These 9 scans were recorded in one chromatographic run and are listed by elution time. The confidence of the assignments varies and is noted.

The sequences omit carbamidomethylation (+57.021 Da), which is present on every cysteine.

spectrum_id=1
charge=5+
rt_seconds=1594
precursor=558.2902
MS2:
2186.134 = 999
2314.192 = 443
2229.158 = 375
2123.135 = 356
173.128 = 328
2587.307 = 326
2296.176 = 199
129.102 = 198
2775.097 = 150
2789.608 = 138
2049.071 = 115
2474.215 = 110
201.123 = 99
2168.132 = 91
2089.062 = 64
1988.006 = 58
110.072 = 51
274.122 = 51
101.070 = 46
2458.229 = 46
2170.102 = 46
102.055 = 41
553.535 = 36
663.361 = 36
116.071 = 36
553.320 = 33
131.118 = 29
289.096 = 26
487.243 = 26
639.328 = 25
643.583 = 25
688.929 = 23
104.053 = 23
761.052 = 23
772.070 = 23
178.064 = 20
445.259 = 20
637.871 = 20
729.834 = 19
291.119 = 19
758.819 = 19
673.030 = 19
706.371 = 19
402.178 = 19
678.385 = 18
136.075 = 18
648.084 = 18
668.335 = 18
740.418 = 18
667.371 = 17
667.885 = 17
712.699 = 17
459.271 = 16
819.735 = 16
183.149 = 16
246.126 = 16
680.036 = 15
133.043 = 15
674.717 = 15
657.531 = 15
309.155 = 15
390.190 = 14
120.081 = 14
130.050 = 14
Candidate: TVLCQPTGGKARLTEGCSFRRKQH 90%
Peak labels:
| m/z | ion |
|---|---|
| 101.070 | Imm-Q |
| 102.055 | Imm-E |
| 110.072 | Imm-H |
| 120.081 | Imm-F |
| 133.043 | Imm-C(cam) |
| 173.128 | a2+ |
| 201.123 | b2+ |
| 246.126 | internal LC-CO |
| 274.122 | internal LC |
| 289.096 | internal CQ |
| 402.178 | internal LCQ |
| 772.070 | y20+++ |
| 2089.062 | y18+ |
| 2168.132 | y19-H2O+ |
| 2186.134 | y19+ |
| 2296.176 | y20-H2O+ |
| 2314.192 | y20+ |
| 2474.215 | y21+ |
| 2587.307 | y22+ |

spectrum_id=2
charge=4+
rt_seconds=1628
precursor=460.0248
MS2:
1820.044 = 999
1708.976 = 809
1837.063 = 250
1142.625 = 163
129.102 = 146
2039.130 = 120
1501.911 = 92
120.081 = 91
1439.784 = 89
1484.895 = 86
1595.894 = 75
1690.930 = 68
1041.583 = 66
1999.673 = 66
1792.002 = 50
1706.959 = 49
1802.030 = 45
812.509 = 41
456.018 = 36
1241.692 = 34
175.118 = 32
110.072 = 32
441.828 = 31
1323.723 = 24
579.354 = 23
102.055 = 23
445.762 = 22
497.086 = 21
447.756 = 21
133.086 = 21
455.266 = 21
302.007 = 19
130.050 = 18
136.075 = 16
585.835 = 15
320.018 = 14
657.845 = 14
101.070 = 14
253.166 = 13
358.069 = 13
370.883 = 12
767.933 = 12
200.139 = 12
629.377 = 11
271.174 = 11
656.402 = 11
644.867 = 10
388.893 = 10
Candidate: KLRPTVTNDRSAPIIR 99%
Peak labels:
| m/z | ion |
|---|---|
| 175.118 | y1+ |
| 271.174 | y2-NH3+ |
| 455.266 | y8-H2O++ |
| 579.354 | b5-NH3+ |
| 656.402 | y6+ |
| 812.509 | y7+ |
| 1041.583 | y9+ |
| 1142.625 | y10+ |
| 1241.692 | y11+ |
| 1439.784 | y13+ |
| 1595.894 | y14+ |
| 1708.976 | y15+ |
| 1837.063 | p+ |

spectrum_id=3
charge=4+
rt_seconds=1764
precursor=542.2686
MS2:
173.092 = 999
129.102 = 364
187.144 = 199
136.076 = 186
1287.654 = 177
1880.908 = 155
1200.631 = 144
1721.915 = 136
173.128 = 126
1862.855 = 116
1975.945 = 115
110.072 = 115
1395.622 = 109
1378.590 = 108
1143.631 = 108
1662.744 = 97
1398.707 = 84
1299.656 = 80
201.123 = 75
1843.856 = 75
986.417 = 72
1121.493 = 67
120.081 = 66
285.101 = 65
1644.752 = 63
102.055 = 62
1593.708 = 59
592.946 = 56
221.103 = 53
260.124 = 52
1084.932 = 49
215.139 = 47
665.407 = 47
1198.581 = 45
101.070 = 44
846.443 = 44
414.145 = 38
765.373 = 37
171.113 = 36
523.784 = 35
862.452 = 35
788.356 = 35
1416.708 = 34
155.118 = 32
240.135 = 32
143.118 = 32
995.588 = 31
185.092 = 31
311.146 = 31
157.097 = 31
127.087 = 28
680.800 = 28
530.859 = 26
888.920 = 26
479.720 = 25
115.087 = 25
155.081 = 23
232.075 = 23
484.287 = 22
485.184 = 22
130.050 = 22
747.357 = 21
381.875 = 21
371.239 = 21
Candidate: M[+15.9949]HEALHNHYTQKSLSLSPG 90%
Peak labels:
| m/z | ion |
|---|---|
| 101.070 | Imm-Q |
| 102.055 | Imm-E |
| 110.072 | Imm-H |
| 136.076 | Imm-Y |
| 155.081 | y2-H2O+ |
| 173.092 | y2+ |
| 221.103 | b2-CH4SO+ |
| 260.124 | y3+ |
| 285.101 | b2+ |
| 414.145 | b3+ |
| 485.184 | b4+ |
| 680.800 | b11-H2O++ |
| 788.356 | b13-H2O++ |
| 888.920 | b15-NH3++ |
| 986.417 | b8+ |
| 1299.656 | y12-H2O+ |
| 1378.590 | b11+ |
| 1593.708 | b13+ |
| 1975.945 | b17-H2O+ |

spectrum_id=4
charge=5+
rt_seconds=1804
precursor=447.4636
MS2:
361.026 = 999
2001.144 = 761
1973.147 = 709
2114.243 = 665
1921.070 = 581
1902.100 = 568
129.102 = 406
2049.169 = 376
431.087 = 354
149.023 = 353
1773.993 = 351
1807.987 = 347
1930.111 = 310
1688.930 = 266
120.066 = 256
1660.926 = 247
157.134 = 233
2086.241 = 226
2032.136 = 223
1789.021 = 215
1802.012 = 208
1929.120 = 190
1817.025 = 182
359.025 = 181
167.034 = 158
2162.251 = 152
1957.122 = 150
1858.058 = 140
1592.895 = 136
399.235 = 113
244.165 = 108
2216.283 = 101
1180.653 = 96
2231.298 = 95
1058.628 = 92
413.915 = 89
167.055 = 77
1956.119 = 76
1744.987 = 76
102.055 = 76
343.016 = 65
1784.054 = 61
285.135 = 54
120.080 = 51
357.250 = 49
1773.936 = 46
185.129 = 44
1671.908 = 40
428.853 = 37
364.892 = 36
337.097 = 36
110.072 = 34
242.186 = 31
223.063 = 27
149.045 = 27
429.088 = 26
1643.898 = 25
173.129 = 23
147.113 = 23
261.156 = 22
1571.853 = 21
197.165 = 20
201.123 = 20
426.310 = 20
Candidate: ALKISQIHERTGRRGPTVIT 90%
Peak labels:
| m/z | ion |
|---|---|
| 102.055 | y1-H2O+ |
| 110.072 | Imm-H |
| 120.066 | y1+ |
| 157.134 | a2+ |
| 185.129 | b2+ |
| 426.310 | b4+ |
| 1592.895 | y14+ |
| 1807.987 | y16+ |
| 1921.070 | y17+ |
| 1973.147 | a18+ |
| 2001.144 | b18+ |
| 2032.136 | y18-NH3+ |
| 2049.169 | y18+ |
| 2086.241 | a19+ |
| 2114.243 | b19+ |
| 2162.251 | y19+ |

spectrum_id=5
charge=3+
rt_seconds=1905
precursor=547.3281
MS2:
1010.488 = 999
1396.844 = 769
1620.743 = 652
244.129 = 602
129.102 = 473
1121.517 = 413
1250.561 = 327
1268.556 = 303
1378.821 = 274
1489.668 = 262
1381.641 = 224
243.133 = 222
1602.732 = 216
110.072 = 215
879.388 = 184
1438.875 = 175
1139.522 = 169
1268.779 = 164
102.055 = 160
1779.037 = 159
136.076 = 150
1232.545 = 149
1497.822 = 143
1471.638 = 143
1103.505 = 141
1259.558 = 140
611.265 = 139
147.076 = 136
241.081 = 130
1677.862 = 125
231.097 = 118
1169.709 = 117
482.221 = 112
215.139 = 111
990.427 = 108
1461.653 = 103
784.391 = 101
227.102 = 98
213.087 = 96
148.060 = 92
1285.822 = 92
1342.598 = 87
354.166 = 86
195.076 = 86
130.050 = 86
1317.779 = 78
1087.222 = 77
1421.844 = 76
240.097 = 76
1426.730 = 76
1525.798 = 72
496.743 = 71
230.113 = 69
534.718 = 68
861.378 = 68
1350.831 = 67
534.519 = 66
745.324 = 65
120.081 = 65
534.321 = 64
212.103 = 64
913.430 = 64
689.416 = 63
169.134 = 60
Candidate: LMRLAKLKSQVQPQ 90%
Peak labels:
| m/z | ion |
|---|---|
| 130.050 | y1-NH3+ |
| 147.076 | y1+ |
| 227.102 | y2-NH3+ |
| 244.129 | y2+ |
| 689.416 | y12-H2O++ |
| 1169.709 | b10+ |
| 1268.779 | b11+ |
| 1378.821 | b12-H2O+ |
| 1396.844 | b12+ |

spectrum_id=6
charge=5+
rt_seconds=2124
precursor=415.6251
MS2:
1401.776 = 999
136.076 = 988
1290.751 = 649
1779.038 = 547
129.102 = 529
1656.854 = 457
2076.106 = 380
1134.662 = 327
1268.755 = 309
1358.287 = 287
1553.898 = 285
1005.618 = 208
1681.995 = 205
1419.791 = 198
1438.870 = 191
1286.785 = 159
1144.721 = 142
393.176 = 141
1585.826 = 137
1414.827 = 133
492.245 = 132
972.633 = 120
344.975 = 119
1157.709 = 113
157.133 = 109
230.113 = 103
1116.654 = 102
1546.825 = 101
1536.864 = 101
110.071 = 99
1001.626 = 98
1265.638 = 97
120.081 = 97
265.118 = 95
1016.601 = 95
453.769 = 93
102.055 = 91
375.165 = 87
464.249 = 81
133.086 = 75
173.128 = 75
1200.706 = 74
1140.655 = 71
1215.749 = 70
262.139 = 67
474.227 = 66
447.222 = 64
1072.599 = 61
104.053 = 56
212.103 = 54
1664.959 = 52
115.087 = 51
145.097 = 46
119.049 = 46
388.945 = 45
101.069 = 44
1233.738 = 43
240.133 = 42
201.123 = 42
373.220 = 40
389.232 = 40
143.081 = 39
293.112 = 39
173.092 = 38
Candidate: QTYVYEGVEAKRIFKKD 99%
Peak labels:
| m/z | ion |
|---|---|
| 102.055 | Imm-E |
| 120.081 | Imm-F |
| 136.076 | Imm-Y |
| 212.103 | b2-H2O+ |
| 230.113 | b2+ |
| 262.139 | y2+ |
| 265.118 | internal TY |
| 293.112 | internal YE |
| 375.165 | b3-H2O+ |
| 393.176 | b3+ |
| 464.249 | a4+ |
| 492.245 | b4+ |
| 1005.618 | y8+ |
| 1116.654 | y9-H2O+ |
| 1134.662 | y9+ |
| 1233.738 | y10+ |
| 1290.751 | y11+ |
| 1401.776 | y12-H2O+ |
| 1419.791 | y12+ |

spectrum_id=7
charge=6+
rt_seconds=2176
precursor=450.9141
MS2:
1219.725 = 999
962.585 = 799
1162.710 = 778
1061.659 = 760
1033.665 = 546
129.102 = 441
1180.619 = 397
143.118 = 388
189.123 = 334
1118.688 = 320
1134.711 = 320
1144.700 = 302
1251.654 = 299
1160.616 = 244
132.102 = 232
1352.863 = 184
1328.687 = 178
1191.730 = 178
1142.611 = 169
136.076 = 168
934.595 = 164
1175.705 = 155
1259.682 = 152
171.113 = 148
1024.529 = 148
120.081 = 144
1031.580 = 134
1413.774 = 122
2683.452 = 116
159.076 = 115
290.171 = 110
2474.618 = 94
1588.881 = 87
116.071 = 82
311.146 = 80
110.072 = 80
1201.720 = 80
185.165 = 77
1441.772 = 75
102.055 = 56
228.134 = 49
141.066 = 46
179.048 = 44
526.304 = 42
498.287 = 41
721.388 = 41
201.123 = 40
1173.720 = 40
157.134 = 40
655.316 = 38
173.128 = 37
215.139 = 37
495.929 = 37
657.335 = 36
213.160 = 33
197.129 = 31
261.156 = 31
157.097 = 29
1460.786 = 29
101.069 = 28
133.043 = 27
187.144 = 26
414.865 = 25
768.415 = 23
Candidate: ADKSKQEALKNDLVEALKRKQQC 60%
Peak labels:
| m/z | ion |
|---|---|
| 102.055 | Imm-E |
| 133.043 | Imm-C(cam) |
| 159.076 | a2+ |
| 179.048 | y1+ |
| 721.388 | b13++ |
| 1031.580 | y8+ |
| 1142.611 | y9-H2O+ |
| 1160.616 | y9+ |
| 1259.682 | y10+ |
| 1328.687 | b12+ |
| 1413.774 | a13+ |
| 1441.772 | b13+ |

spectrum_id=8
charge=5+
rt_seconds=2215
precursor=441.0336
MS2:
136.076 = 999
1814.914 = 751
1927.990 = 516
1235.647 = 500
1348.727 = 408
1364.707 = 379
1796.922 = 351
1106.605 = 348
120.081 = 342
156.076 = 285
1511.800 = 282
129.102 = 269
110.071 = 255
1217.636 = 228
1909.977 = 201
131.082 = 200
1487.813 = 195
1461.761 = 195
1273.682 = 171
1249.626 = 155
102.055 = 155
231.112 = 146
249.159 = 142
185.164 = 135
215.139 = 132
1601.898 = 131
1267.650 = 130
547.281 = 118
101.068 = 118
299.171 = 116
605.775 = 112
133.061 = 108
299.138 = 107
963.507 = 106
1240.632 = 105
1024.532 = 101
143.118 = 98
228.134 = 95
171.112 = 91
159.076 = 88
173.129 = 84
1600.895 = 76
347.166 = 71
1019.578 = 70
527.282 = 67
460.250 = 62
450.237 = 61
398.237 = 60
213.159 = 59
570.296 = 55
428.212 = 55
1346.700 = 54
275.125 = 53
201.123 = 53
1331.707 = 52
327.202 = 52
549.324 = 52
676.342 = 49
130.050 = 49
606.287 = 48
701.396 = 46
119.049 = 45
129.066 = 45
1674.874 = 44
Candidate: VAVGAEYYLESLNKDKKHH 99%
Peak labels:
| m/z | ion |
|---|---|
| 102.055 | Imm-E |
| 110.071 | Imm-H |
| 136.076 | Imm-Y |
| 143.118 | a2+ |
| 156.076 | y1+ |
| 171.112 | b2+ |
| 228.134 | internal AVG |
| 275.125 | y2-H2O+ |
| 299.171 | internal AVGA |
| 327.202 | b4+ |
| 398.237 | b5+ |
| 527.282 | b6+ |
| 549.324 | y4+ |
| 1019.578 | y8+ |
| 1106.605 | y9+ |
| 1217.636 | y10-H2O+ |
| 1235.647 | y10+ |
| 1331.707 | y11-NH3+ |
| 1348.727 | y11+ |
| 1511.800 | y12+ |

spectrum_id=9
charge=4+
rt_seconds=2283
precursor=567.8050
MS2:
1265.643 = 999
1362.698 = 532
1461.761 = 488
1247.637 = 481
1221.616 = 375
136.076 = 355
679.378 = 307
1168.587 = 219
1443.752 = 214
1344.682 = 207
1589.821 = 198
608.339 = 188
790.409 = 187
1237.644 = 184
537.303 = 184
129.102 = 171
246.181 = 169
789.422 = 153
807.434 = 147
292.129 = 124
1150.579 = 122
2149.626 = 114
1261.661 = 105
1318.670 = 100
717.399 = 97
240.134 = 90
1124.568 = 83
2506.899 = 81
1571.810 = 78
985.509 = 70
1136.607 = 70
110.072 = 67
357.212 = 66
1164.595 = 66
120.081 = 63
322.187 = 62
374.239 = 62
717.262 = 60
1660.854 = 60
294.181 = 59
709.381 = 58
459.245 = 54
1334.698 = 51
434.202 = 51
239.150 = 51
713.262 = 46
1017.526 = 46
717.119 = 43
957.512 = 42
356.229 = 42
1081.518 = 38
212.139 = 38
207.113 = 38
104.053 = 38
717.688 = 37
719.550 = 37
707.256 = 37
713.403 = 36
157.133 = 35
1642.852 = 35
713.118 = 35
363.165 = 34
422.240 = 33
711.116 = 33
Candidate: LAHHFGKEFTPPVQAAYQKV 99%
Peak labels:
| m/z | ion |
|---|---|
| 110.072 | Imm-H |
| 120.081 | Imm-F |
| 136.076 | Imm-Y |
| 157.133 | a2+ |
| 246.181 | y2+ |
| 292.129 | internal YQ |
| 294.181 | internal PPV |
| 322.187 | b3+ |
| 356.229 | y3-H2O+ |
| 357.212 | y3-NH3+ |
| 363.165 | internal AYQ |
| 374.239 | y3+ |
| 422.240 | internal PPVQ |
| 434.202 | internal QAAY |
| 459.245 | b4+ |
| 537.303 | y4+ |
| 608.339 | y5+ |
| 679.378 | y6+ |
| 790.409 | y7-NH3+ |
| 807.434 | y7+ |
| 1150.579 | b10-H2O+ |
| 1168.587 | b10+ |
| 1237.644 | a11+ |
| 1247.637 | b11-H2O+ |
| 1265.643 | b11+ |
| 1334.698 | a12+ |
| 1344.682 | b12-H2O+ |
| 1362.698 | b12+ |
| 1443.752 | b13-H2O+ |
| 1461.761 | b13+ |
| 1571.810 | b14-H2O+ |
| 1589.821 | b14+ |
| 1642.852 | b15-H2O+ |
| 1660.854 | b15+ |

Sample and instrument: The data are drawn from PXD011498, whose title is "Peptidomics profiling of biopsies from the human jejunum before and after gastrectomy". The analysed material came from Homo sapiens. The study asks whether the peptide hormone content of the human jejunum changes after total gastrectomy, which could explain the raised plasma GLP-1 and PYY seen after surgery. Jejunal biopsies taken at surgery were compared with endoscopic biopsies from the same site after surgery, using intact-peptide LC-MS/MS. No protease was used to prepare these peptides. The spectra were recorded on Q Exactive.